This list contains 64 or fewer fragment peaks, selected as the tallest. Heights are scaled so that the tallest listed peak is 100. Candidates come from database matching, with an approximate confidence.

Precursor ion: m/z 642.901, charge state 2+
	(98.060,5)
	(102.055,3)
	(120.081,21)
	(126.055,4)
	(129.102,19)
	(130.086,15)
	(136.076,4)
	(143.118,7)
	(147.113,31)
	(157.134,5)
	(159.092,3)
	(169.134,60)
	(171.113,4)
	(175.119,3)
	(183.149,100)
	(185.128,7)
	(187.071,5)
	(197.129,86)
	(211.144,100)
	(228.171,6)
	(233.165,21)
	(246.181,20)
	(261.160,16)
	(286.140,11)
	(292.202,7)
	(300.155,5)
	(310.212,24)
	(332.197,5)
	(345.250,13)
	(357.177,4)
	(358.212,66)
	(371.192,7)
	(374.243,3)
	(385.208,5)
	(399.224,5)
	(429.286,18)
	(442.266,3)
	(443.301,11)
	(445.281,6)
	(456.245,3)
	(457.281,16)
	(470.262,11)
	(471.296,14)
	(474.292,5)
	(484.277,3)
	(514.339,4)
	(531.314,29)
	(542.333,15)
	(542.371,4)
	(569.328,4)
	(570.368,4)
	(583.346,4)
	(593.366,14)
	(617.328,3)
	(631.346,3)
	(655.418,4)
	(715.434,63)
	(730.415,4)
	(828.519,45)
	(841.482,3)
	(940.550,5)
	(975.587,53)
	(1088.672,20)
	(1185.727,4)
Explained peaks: 147.11 -> y1, 246.18 -> y2, 345.25 -> y3, 474.29 -> y4, 531.31 -> y5, 715.43 -> y7, 828.52 -> y8, 975.59 -> y9, 1088.67 -> y10, 1185.73 -> y11, 593.37 -> y11^2+, 197.13 -> b2, 310.21 -> b3, 457.28 -> b4, 570.37 -> b5, 940.55 -> b9, 129.10 -> y1-18, 130.09 -> y1-17, 228.17 -> y2-18, 292.20 -> b3-18, 169.13 -> a2, 429.29 -> a4, 542.37 -> a5, 143.12 -> int. IG-28, 157.13 -> int. IA-28, 171.11 -> int. IG, 183.15 -> int. PL-28, 185.13 -> int. IA, 187.07 -> int. GE, 211.14 -> int. PL, 233.17 -> int. LF-28, 261.16 -> int. LF, 286.14 -> int. GEV, 300.16 -> int. IGE, 332.20 -> int. FIA, 358.21 -> int. PLF, 371.19 -> int. AIGE, 374.24 -> int. LFI, 385.21 -> int. GEVV, 399.22 -> int. IGEV, 445.28 -> int. LFIA, 471.30 -> int. PLFI, 542.33 -> int. PLFIA, 655.42 -> int. PLFIAI, 102.06 -> imm. E, 120.08 -> imm. F
Top candidate: VPLFIAIGEVVK
Certainty: 99%
Competing matches: none found
Mods: none
Protein: Elongation factor P (efp, B6EMS2)
Position in protein: 164-175
Organism: Aliivibrio salmonicida
Measured neutral mass: 1283.787 Da
Order taken from the database: A6-I7

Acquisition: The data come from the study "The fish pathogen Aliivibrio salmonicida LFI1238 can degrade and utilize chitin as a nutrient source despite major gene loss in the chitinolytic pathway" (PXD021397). Sampled organism(s): Aliivibrio salmonicida LFI1238. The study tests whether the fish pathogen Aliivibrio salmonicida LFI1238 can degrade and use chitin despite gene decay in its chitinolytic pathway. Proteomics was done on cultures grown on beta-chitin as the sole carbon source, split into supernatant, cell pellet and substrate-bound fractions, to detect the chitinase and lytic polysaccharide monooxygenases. For digestion, trypsin was used. Acquired on Q Exactive with HCD.